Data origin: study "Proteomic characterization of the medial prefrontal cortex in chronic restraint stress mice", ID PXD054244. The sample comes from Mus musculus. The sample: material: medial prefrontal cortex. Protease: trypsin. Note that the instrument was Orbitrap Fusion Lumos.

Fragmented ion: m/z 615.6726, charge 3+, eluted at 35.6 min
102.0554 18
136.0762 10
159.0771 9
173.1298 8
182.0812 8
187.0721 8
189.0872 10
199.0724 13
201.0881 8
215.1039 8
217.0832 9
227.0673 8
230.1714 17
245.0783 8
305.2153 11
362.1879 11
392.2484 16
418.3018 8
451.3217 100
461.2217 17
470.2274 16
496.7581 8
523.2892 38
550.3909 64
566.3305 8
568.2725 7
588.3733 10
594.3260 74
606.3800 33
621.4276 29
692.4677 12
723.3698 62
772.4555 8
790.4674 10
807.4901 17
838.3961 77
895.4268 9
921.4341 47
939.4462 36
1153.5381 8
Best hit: (tmtpro)-SMAEDTVDAAVK(tmtpro)
P(correct): 0.99
Chemical formula: C66[13C]14H135N15[15N]4O27S; Monoisotopic mass: 1843.9847 Da; Precursor mass error: +6.1 ppm; Cleavages seen: 11 of 11; Protein: Glycerol-3-phosphate dehydrogenase, mitochondrial (Gpd2, Q64521); Species: Mus musculus
Labelled peaks:
102.0554 18 E immonium
136.0762 10 unknown
159.0771 9 int(DA-CO)
173.1298 8 unknown
182.0812 8 unknown
187.0721 8 int(DA)
189.0872 10 int(DT-CO)
199.0724 13 int(DT-H2O)
201.0881 8 int(AE)
215.1039 8 int(VD)
217.0832 9 int(DT)
227.0673 8 int(ED-H2O)
230.1714 17 unknown
245.0783 8 int(ED)
305.2153 11 cleaved tag
362.1879 11 unknown
392.2484 16 b1
418.3018 8 unknown
451.3217 100 y1
461.2217 17 unknown
470.2274 16 unknown
496.7581 8 unknown
523.2892 38 b2
550.3909 64 y2
566.3305 8 a3
568.2725 7 unknown
588.3733 10 unknown
594.3260 74 b3
606.3800 33 unknown
621.4276 29 y3
692.4677 12 y4
723.3698 62 b4
772.4555 8 unknown
790.4674 10 y5-NH3
807.4901 17 y5
838.3961 77 b5
895.4268 9 unknown
921.4341 47 b6-H2O
939.4462 36 b6
1153.5381 8 b8